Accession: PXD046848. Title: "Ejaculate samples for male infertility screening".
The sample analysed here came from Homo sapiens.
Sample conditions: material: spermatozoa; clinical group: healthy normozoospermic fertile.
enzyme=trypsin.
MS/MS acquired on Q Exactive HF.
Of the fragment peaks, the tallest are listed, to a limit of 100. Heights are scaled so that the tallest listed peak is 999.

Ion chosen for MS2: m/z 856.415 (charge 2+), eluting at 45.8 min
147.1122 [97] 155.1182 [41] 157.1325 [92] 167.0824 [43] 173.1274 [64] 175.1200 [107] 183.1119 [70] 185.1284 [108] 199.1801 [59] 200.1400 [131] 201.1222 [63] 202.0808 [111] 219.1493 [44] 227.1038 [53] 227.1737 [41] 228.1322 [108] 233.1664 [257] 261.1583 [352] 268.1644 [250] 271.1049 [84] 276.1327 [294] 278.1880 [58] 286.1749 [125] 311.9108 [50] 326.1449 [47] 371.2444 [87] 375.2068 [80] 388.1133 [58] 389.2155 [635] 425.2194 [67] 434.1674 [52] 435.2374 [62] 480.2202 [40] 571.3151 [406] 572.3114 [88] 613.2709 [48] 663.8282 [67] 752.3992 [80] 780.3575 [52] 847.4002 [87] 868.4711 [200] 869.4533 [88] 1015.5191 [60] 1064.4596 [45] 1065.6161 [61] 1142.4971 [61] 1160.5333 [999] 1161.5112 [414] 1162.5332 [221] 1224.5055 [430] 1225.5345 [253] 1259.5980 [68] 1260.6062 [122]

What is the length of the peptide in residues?
14 residues long.

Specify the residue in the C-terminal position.
That is arginine (R).

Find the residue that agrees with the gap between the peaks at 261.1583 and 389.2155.
The gap comes to 128.0572. The residue that fits is glutamine (Q), residue mass 128.0586.

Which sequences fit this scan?
IFQVPSEMTEDIM[Oxidation]R - probable

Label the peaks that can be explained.
175.1200 y1, 233.1664 a2, 261.1583 b2, 389.2155 b3, 435.2374 y3, 780.3575 y6, 847.4002 precursor-H2O^2+, 1162.5332 b10, 1224.5055 y10

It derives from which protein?
Spermatogenesis-associated protein 19, mitochondrial (SPATA19, Q7Z5L4), residues 124 to 137.

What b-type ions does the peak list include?
b2, b3 and b10.

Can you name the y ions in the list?
y1, y3, y6 and y10.